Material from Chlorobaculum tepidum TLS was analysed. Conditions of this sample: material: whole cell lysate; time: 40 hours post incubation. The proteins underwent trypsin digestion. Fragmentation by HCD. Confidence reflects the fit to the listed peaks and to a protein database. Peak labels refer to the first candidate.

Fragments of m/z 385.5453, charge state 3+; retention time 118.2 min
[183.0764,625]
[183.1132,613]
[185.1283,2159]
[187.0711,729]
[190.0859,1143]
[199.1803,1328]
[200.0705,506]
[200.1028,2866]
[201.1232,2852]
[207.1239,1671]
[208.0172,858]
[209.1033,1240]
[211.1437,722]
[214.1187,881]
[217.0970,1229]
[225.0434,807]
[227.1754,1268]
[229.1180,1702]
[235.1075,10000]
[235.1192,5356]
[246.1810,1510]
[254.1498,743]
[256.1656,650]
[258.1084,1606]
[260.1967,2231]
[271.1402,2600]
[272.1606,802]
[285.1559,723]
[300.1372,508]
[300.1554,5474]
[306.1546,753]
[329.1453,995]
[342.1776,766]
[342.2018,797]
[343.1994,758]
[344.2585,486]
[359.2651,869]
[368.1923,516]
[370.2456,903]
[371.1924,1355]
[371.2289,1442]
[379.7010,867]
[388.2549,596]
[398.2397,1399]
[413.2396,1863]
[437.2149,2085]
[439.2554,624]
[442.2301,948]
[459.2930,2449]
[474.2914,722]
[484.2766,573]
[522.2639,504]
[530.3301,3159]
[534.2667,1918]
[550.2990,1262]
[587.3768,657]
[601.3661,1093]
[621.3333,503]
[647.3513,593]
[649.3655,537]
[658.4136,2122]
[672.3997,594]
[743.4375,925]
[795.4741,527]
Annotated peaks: 246.1810 -> y2; 359.2651 -> y3; 474.2914 -> y4; 587.3768 -> y5; 658.4136 -> y6; 795.4741 -> y7; 398.2397 -> y7(2+); 235.1075 -> a2
Putative IDs: {"DFPHAIDLVK": "very high, 99%"}
PTMs: none | Monoisotopic mass: 1153.6132 Da | Precursor mass error: +0.8 ppm | Intensity explained: 19% | Backbone bonds with an ion: 6 of 9 | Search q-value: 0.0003 | Organism: Chlorobaculum tepidum